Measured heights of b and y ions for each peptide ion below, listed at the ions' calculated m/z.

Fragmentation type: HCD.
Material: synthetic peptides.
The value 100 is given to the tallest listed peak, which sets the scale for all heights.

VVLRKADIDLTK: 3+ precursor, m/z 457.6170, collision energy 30
147.113 13.0 y1
199.144 12.0 b2
248.160 12.0 y2
334.234 3.0 b6++
361.245 12.0 y3
391.748 11.0 b7++
448.290 2.0 b8++
452.261 2.0 y8++
476.271 6.0 y4
505.803 11.0 b9++
530.311 6.0 y9++
562.345 4.0 b10++
586.854 100.0 y10++
589.356 10.0 y5
596.424 3.0 b5
612.869 1.0 b11++
636.388 69.0 y11++
704.383 6.0 y6
775.420 3.0 y7
782.488 3.0 b7
903.515 2.0 y8
1010.599 2.0 b9

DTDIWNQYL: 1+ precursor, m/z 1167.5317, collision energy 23
445.193 35.0 b4
537.267 18.0 y4
631.272 41.0 b5
723.346 40.0 y5
745.315 17.0 b6
873.374 67.0 b7
1036.437 100.0 b8

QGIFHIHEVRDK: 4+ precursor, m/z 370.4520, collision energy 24
147.113 9.0 y1
259.158 45.0 y4++
261.808 5.0 y6+++
262.140 3.0 y2
299.503 10.0 y7+++
323.680 8.0 y5++
345.189 43.0 y8+++
392.209 60.0 y6++
394.212 100.0 y9+++
418.241 5.0 y3
431.907 13.0 y10+++
444.898 21.0 b11+++
448.751 44.0 y7++
450.914 18.0 y11+++
517.281 45.0 y8++
583.299 2.0 b5
590.815 51.0 y9++
646.352 29.0 y5
647.357 11.0 y10++
783.411 22.0 y6
896.495 6.0 y7

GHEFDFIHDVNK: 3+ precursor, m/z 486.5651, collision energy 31
147.113 22.0 y1
195.088 100.0 b2
261.156 16.0 y2
306.659 45.0 y5++
324.130 30.0 b3
360.224 15.0 y3
363.201 6.0 y6++
436.735 15.0 y7++
471.199 7.0 b4
475.251 31.0 y4
492.222 6.0 b8++
494.248 5.0 y8++
549.736 37.0 b9++
567.783 12.0 y9++
586.226 32.0 b5
599.270 8.0 b10++
612.310 59.0 y5
632.304 15.0 y10++
656.291 4.0 b11++
725.394 10.0 y6
733.294 35.0 b6
846.378 11.0 b7
987.489 6.0 y8

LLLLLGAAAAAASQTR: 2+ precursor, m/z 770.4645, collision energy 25
175.119 6.0 y1
227.175 16.0 b2
276.167 3.0 y2
340.259 37.0 b3
404.225 3.0 y3
453.344 47.0 b4
491.257 19.0 y4
562.294 18.0 y5
566.428 24.0 b5
600.838 8.0 y13++
623.449 8.0 b6
633.331 27.0 y6
657.380 7.0 y14++
694.486 15.0 b7
704.369 45.0 y7
765.523 14.0 b8
775.406 38.0 y8
836.560 13.0 b9
846.443 35.0 y9
907.598 11.0 b10
917.480 21.0 y10
974.501 100.0 y11
978.635 8.0 b11
1087.585 33.0 y12
1200.670 9.0 y13
1313.754 2.0 y14